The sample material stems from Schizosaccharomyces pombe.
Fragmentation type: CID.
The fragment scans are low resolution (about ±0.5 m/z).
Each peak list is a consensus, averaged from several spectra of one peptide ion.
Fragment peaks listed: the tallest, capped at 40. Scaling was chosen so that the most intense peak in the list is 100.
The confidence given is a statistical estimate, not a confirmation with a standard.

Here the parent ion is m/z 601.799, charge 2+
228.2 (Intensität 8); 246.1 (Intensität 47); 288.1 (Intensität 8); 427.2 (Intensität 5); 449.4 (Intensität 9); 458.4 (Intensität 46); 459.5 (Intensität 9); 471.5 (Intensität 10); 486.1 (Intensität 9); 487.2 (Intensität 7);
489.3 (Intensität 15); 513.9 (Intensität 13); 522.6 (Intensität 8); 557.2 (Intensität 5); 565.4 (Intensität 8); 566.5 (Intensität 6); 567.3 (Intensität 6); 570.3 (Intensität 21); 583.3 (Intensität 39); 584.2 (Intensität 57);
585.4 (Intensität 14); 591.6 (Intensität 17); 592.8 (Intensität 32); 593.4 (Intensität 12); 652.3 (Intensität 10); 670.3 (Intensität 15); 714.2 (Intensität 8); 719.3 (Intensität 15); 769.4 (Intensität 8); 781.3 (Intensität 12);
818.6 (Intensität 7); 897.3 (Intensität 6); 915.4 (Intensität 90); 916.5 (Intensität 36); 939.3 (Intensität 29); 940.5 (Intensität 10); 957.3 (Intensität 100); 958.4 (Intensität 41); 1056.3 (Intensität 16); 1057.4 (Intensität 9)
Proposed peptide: TGEPVDDKDVK
Assignment confidence: 99%
Modifications: none | Molecular formula: C50H83N13O21 | Monoisotopic mass: 1201.5826 Da | Matched intensity: 65% | Backbone bonds with an ion: 6 of 10 | Protein match: Fatty acid synthase subunit alpha (fas2, Q10289) | Location: 1037-1047 | Species: Schizosaccharomyces pombe | Stretches of unproven order: T1-G2, P4-V5, K8-D9
Marked peaks: y2 (246.1); y4 (489.3); y6 (719.3); y8 (915.4); y8^2 (458.4); y9^2 (522.6); b3 (288.1); b7 (714.2); b9 (957.3); b10 (1056.3); y2-18 (228.2); y8-18 (897.3); y8-18^2 (449.4); y9-18^2 (513.9); b9-18 (939.3); precursor-18^2 (592.8); y8 13C (916.5); b9 13C (958.4); b10 13C (1057.4)